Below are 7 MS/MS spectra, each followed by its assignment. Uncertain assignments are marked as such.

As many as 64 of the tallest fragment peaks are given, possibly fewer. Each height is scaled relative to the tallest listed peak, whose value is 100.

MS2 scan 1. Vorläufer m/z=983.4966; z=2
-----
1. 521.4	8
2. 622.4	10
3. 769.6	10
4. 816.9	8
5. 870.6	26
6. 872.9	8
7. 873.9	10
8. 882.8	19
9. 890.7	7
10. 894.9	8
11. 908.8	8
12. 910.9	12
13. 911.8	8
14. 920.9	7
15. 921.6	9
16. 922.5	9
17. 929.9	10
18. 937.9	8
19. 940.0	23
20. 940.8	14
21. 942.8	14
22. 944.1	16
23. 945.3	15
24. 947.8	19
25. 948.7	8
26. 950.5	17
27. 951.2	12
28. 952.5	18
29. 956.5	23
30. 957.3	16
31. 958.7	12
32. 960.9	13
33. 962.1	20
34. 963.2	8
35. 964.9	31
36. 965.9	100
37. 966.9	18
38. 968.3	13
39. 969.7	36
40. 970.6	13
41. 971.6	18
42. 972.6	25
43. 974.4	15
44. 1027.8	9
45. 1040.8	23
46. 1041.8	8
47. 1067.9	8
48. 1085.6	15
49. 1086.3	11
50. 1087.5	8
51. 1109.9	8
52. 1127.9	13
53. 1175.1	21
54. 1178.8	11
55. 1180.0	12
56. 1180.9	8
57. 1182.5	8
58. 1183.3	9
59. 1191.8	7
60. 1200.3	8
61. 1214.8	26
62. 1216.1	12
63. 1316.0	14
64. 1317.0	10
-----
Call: FTVTTTTSSGLTFTSTGTR, fairly high, 90%
Intensity explained: 27%
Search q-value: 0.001
Identified fragments:
* 521.4 = y5
* 622.4 = y6
* 769.6 = y7
* 870.6 = y8
* 965.9 = b10-H2O or y9-H2O
* 1040.8 = y10
* 1041.8 = y10 isotope
* 1109.9 = y11-H2O
* 1127.9 = y11
* 1214.8 = y12
* 1316.0 = y13
* 1317.0 = y13 isotope

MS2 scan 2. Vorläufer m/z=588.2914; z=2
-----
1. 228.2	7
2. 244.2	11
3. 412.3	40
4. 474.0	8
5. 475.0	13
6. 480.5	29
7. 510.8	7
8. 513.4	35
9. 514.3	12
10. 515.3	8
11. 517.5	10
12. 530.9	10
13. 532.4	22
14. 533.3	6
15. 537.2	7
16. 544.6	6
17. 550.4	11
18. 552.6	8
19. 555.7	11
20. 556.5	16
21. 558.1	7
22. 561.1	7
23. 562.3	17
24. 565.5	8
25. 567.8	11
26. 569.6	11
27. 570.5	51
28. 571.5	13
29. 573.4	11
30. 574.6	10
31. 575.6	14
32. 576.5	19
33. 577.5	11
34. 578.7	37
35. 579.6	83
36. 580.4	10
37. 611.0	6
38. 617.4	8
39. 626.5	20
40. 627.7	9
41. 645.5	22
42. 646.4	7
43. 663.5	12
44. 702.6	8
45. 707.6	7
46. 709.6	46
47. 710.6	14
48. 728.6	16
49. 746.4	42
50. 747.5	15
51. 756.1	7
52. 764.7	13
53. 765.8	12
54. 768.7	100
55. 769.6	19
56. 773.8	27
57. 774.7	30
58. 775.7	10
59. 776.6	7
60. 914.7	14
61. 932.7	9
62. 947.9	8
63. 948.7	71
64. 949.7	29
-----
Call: ESWM(ox)LTPAPK, high, 99%
Intensity explained: 32%
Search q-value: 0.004
Identified fragments:
* 244.2 = y2
* 412.3 = y4
* 480.5 = y8++
* 513.4 = y5
* 514.3 = y5 isotope
* 532.4 = b4-H2O
* 533.3 = b4-H2O isotope
* 550.4 = b4
* 579.6 = parent-H2O++
* 626.5 = y6
* 627.7 = y6 isotope
* 645.5 = b5-H2O
* 646.4 = b5-H2O isotope
* 663.5 = b5
* 746.4 = b6-H2O
* 747.5 = b6-H2O isotope

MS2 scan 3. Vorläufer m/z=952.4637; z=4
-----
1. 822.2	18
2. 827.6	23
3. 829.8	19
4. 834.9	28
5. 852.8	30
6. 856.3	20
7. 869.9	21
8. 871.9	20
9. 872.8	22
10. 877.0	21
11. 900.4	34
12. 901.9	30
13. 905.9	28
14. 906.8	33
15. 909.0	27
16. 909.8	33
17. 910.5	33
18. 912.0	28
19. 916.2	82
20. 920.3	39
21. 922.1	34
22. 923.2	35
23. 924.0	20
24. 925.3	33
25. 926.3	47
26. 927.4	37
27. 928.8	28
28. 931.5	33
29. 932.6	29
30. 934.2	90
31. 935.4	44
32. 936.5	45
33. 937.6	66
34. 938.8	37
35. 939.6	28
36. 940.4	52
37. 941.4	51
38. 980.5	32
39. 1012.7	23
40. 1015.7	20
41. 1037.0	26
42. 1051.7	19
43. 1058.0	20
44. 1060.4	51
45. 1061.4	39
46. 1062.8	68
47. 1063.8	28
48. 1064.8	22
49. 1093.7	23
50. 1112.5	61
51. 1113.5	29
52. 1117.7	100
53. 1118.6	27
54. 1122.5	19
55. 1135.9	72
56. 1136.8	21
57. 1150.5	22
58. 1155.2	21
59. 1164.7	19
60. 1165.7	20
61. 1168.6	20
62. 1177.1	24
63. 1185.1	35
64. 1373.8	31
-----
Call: AGETVATAVHDFEGAQTYSEKPGHNFPLTATFDAVK, fairly high, 90%
Intensity explained: 15%
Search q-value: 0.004
Identified fragments:
* 925.3 = b18++
* 937.6 = b10
* 938.8 = b10 isotope
* 980.5 = y18++
* 1062.8 = y10
* 1063.8 = y10 isotope
* 1112.5 = y20++

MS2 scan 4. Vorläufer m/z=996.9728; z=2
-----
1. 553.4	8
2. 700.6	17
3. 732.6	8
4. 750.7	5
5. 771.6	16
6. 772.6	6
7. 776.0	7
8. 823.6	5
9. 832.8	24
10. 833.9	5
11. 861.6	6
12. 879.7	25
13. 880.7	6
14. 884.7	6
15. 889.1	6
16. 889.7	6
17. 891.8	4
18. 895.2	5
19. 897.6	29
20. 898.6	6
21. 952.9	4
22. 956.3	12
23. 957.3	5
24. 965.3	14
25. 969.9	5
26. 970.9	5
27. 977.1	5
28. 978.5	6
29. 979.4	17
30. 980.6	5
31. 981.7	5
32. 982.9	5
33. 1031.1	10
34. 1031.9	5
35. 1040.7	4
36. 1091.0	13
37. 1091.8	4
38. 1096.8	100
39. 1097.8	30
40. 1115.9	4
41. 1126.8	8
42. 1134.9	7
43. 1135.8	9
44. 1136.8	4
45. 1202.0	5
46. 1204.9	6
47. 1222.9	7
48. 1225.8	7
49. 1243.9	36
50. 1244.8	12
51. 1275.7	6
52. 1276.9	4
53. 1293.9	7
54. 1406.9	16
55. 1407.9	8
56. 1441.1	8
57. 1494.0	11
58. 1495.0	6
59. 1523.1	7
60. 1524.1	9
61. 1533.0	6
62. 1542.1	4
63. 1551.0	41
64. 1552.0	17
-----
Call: DTLIGSYM(ox)PDLAFTGGYR, high, 99%
Intensity explained: 68%
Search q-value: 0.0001
Identified fragments:
* 553.4 = y5
* 700.6 = y6
* 732.6 = b7-H2O
* 750.7 = b7
* 771.6 = y7
* 772.6 = y7 isotope
* 832.8 = y15++
* 879.7 = b8-H2O
* 880.7 = b8-H2O isotope
* 884.7 = y8
* 897.6 = b8
* 898.6 = b8 isotope
* 981.7 = y9-H2O
* 1096.8 = y10
* 1097.8 = y10 isotope
* 1204.9 = b11-H2O
* 1222.9 = b11
* 1225.8 = y11-H2O
* 1243.9 = y11
* 1244.8 = y11 isotope
* 1293.9 = b12
* 1406.9 = y12
* 1407.9 = y12 isotope
* 1494.0 = y13
* 1495.0 = y13 isotope
* 1524.1 = b14-H2O
* 1533.0 = y14-H2O
* 1542.1 = b14
* 1551.0 = y14
* 1552.0 = y14 isotope

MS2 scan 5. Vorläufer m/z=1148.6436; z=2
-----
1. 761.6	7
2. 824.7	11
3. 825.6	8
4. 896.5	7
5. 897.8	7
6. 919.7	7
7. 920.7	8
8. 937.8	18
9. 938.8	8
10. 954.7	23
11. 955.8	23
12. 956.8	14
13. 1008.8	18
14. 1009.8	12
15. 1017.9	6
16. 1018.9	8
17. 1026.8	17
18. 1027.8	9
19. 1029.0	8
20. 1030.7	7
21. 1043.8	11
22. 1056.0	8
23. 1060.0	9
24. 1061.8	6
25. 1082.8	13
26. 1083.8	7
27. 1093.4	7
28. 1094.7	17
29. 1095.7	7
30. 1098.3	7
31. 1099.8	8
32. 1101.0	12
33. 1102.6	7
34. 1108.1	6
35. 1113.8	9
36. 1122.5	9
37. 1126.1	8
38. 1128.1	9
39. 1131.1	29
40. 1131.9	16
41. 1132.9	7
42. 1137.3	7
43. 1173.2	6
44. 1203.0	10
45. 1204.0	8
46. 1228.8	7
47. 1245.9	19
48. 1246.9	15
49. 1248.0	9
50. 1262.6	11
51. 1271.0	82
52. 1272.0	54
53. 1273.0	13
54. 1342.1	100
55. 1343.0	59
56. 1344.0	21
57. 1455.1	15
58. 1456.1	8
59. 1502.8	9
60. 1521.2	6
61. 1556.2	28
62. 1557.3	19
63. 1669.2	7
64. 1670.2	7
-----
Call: ENGLDVITIAPSLIVGELLSSR, fairly high, 90%
Intensity explained: 51%
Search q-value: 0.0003
Identified fragments:
* 761.6 = y7
* 824.7 = b8-H2O
* 937.8 = b9-H2O
* 955.8 = b9 or y9-H2O
* 1008.8 = b10-H2O
* 1026.8 = b10
* 1027.8 = b10 isotope
* 1271.0 = y12
* 1272.0 = y12 isotope
* 1342.1 = y13
* 1343.0 = y13 isotope
* 1455.1 = y14
* 1456.1 = y14 isotope
* 1556.2 = y15
* 1557.3 = y15 isotope
* 1669.2 = y16
* 1670.2 = y16 isotope

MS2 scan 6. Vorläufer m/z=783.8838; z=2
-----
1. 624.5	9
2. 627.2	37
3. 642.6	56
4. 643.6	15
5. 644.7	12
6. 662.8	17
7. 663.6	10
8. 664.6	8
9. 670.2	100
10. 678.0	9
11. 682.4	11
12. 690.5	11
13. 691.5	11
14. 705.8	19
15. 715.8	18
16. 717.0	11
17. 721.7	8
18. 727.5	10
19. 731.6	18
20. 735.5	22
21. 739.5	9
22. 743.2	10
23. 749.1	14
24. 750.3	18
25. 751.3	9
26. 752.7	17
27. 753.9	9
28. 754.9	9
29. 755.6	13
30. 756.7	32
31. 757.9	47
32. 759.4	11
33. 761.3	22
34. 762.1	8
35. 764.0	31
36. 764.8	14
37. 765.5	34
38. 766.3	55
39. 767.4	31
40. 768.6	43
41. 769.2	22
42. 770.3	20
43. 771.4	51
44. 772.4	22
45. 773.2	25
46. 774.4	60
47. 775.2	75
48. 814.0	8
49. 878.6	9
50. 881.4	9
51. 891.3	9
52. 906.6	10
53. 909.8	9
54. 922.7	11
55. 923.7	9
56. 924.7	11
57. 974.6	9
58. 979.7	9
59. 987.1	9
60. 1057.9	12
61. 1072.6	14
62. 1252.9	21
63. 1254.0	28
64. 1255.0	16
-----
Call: VEPYVTYGYPNHK, fairly high, 90%
Intensity explained: 15%
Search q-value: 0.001
Identified fragments:
* 670.2 = y11++
* 775.2 = parent-H2O++
* 878.6 = y7
* 1072.6 = b9

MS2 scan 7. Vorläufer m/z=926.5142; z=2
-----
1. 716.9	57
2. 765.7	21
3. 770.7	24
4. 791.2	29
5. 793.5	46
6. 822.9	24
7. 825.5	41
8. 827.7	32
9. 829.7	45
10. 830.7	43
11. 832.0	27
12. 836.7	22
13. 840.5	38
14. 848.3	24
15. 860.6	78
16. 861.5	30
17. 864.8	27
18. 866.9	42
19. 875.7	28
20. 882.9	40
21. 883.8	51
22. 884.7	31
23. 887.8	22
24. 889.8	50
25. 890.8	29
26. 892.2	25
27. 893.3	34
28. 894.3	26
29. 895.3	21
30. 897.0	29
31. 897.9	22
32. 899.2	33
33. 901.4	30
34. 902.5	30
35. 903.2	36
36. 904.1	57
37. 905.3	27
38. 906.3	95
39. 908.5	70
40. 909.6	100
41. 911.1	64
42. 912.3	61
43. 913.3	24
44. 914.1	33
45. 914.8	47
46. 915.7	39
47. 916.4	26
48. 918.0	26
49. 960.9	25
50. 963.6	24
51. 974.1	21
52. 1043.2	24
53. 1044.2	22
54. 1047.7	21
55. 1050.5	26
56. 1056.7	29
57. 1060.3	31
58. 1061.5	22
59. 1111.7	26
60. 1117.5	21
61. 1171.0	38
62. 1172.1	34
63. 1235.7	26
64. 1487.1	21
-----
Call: GPIVDEAELVQALVDKR, low, 60%; another sequence or form, low, 40%
Identified fragments:
* 829.7 = y7

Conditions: This one is from Selaginella moellendorffii. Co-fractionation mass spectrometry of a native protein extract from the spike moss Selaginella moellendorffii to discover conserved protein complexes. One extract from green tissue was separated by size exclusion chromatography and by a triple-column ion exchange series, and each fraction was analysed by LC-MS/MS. Digested with trypsin. Which instrument? Orbitrap Fusion Lumos. Low-resolution MS/MS; allow 0.5 m/z on fragment masses.